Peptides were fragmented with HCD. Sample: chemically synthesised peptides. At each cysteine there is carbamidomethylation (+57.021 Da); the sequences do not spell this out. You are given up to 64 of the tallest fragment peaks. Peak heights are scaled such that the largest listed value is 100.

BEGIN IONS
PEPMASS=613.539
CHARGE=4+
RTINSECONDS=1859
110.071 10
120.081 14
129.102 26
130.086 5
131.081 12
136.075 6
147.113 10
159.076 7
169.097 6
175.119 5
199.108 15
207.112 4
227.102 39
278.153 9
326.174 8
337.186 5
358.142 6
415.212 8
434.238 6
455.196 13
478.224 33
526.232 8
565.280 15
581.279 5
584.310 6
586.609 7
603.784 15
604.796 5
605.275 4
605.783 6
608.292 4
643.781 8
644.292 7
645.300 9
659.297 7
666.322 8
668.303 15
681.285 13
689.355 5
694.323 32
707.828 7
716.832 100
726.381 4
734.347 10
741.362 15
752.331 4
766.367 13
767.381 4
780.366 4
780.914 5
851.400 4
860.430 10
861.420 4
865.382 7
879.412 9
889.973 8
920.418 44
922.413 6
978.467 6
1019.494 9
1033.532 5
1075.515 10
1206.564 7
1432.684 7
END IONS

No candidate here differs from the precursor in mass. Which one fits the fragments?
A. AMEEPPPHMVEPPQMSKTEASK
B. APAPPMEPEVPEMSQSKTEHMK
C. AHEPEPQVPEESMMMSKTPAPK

Choose B, APAPPMEPEVPEMSQSKTEHMK. Ion matches (b and y): 2 for A, 21 for B and 2 for C.

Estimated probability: 98%
Explained peaks: [(147.113, "y1"), (278.153, "y2"), (415.212, "y3"), (645.300, "y5"), (860.430, "y7"), (1075.515, "y9"), (1206.564, "y10"), (603.784, "y10²⁺"), (668.303, "y11²⁺"), (716.832, "y12²⁺"), (478.224, "y12³⁺"), (766.367, "y13²⁺"), (879.412, "y15²⁺"), (586.609, "y15³⁺"), (169.097, "b2"), (337.186, "b4"), (434.238, "b5"), (565.280, "b6"), (694.323, "b7"), (920.418, "b9"), (1019.494, "b10"), (129.102, "y1-H2O"), (130.086, "y1-NH3"), (659.297, "y11-H2O²⁺"), (707.828, "y12-H2O²⁺"), (199.108, "internal-EP-CO"), (227.102, "internal-EP"), (358.142, "internal-PME"), (455.196, "internal-PPME"), (110.071, "Imm-H")]